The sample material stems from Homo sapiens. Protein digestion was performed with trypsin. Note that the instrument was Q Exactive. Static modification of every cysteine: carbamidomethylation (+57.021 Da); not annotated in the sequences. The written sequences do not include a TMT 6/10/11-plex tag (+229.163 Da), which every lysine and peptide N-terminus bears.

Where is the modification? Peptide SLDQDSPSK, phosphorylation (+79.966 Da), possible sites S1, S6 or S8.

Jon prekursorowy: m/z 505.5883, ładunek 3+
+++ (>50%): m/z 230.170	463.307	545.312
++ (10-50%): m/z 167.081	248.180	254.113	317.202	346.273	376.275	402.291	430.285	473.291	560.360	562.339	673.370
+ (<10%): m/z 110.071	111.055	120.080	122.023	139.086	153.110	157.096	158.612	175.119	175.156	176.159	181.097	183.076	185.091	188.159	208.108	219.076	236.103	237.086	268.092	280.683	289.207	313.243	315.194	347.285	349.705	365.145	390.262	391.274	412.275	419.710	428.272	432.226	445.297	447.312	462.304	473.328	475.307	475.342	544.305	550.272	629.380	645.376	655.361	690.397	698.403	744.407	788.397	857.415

What is seen for y3++ at 280.683, y2 at 463.307 and y3 at 560.360 fits S6 and does not fit S8. Placement on S6 fits b1 at 317.202, b2 at 430.285 and b3 at 545.312; placement on S1 does not. The peptide is SLDQDS[Phospho]PSK; the site is S6.

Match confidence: 0.99
Peaks accounted for: 157.096 PS-CO internal, 167.081 PS-H2O internal, 185.091 PS internal, 230.170 intact tag, 280.683 y3++, 289.207 a1, 315.194 y4-H3PO4++, 317.202 b1, 376.275 y1, 402.291 a2, 412.275 b2-H2O, 430.285 b2, 445.297 y2-H2O, 463.307 y2, 545.312 b3, 560.360 y3, 629.380 y4-H3PO4, 645.376 a4, 655.361 b4-H2O, 673.370 b4, 744.407 y5-H3PO4, 788.397 b5, 857.415 b6-H3PO4